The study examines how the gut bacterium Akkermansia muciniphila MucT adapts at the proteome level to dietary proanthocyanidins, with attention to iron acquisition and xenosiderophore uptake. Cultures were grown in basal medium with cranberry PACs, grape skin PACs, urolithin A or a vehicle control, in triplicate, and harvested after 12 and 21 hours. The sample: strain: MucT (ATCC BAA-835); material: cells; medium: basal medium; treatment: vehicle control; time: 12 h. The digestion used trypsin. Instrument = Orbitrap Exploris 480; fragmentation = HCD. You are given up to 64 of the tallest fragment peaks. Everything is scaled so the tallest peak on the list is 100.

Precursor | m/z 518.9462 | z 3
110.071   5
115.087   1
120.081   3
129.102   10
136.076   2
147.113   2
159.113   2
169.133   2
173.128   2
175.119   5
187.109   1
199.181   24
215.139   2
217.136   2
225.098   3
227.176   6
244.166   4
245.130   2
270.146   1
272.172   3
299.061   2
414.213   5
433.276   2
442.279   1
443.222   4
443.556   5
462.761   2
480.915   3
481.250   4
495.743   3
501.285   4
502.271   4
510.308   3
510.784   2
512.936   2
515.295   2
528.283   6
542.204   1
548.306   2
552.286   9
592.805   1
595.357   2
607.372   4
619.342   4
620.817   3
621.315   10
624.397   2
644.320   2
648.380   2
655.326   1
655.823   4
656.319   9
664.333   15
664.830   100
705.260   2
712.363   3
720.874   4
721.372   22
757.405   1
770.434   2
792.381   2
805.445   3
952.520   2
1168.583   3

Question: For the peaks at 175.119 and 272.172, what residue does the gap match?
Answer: The interval measures 97.053 and matches proline (P), residue mass 97.053.

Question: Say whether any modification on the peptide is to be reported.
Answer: No, nothing to report.

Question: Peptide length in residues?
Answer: The peptide is 13 residues long.

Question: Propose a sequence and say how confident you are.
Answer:
1) IISGEMHYPRVPR (prob. 99%)

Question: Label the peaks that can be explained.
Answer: imm(H) at 110.071, imm(Y) at 136.076, y1 at 175.119, a2 at 199.181, b2 at 227.176, y2 at 272.172, y11+++ at 443.556, y7++ at 462.761, y12+++ at 481.250, y8++ at 528.283, y5-NH3 at 607.372, y10++ at 621.315, y5 at 624.397, y11-H2O++ at 655.823, y11-NH3++ at 656.319, y11++ at 664.830, y12-H2O++ at 712.363, y12++ at 721.372, y6-NH3 at 770.434
Apparently also in the isolation window: VSTVSEFSVADGKTK (3+), giving y1 at 147.113, b2 at 187.109, y4 at 433.276, y5 at 548.306, y6 at 619.342, y8 at 805.445, y11 at 1168.583